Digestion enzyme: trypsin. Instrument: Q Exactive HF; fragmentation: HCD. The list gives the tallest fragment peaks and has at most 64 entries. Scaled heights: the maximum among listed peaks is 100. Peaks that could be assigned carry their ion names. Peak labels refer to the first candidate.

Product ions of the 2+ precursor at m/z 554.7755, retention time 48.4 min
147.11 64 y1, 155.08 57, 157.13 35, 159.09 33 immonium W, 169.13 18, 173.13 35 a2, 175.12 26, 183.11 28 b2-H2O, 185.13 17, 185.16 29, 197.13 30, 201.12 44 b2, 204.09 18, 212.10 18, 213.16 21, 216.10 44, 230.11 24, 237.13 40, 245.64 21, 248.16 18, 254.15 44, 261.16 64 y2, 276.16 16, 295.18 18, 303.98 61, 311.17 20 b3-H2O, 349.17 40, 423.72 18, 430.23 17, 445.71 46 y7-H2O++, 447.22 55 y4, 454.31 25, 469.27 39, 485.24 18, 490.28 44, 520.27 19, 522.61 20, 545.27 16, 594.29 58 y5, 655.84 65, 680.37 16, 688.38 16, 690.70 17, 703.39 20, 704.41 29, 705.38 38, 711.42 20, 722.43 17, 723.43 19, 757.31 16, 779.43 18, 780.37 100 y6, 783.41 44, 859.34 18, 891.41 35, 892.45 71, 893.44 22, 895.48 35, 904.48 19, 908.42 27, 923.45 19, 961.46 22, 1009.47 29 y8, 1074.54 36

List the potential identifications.
VTQWFADNK [99%]

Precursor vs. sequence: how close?
Taking 554.7747 as the calculated m/z, the error equals +1.4 ppm.